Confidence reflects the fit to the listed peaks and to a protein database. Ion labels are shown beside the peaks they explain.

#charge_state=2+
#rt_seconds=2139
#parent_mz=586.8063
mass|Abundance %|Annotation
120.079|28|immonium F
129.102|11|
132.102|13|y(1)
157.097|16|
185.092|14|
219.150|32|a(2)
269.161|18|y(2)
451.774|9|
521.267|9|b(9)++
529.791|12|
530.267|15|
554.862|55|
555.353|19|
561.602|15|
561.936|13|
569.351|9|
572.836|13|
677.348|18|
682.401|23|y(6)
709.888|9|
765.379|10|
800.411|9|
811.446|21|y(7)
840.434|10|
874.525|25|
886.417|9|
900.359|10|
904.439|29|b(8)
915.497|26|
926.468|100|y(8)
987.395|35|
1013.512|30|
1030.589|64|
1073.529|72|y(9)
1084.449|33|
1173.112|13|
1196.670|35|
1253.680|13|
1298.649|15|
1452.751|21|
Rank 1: VFDESVRAHL
Probability: 99%
Modifications: none; Chemical formula: C52H81N15O16; Error: -0.4 ppm; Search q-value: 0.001; Measured neutral mass: 1171.598 Da; Order not shown by the fragments: S5-A8

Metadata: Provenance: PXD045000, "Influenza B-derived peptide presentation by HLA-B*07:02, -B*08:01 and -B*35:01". The analysed material came from Homo sapiens. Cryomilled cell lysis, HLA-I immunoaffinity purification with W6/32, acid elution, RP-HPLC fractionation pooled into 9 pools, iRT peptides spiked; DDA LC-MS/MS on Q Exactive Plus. The samples were not digested with a protease.